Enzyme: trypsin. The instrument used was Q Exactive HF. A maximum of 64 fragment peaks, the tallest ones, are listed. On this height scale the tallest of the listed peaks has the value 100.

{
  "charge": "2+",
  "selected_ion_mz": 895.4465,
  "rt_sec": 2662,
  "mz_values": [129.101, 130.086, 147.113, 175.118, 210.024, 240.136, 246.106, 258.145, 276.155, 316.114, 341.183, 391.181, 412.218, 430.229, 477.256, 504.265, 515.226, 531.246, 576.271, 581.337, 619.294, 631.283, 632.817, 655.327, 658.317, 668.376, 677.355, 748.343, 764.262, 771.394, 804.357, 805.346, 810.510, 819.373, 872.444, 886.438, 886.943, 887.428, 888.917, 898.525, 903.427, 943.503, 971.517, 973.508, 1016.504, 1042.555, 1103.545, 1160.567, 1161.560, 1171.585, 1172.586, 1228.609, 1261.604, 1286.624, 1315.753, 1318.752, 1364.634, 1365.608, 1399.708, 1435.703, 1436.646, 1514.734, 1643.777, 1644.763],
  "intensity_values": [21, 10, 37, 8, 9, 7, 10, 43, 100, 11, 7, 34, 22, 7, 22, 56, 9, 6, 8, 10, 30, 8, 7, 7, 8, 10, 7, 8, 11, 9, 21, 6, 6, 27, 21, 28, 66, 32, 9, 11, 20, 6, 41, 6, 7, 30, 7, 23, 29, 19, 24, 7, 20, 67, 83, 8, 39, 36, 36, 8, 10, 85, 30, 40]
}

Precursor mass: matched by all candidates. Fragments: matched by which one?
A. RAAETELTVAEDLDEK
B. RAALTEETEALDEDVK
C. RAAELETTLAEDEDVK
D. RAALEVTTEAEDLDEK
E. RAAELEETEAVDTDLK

Which one? A, RAAETELTVAEDLDEK. Number of matched b and y ions: 18 for A, 4 for B, 5 for C, 14 for D and 2 for E.

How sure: near certain
Assignments: y1-18 = 129.10 | y1-17 = 130.09 | y1 = 147.11 | y2-18 = 258.15 | y2 = 276.16 | internal-AED = 316.11 | y3 = 391.18 | b9-18(2+) = 477.26 | y4 = 504.27 | y5 = 619.29 | b6 = 658.32 | y6 = 748.34 | b7 = 771.39 | y7 = 819.37 | b8 = 872.44 | p-18(2+) = 886.44 | b9 = 971.52 | b10 = 1042.56 | b11 = 1171.59 | b11 13C = 1172.59 | y11 = 1261.60 | b12 = 1286.62 | b13 = 1399.71 | b14 = 1514.73 | b15 = 1643.78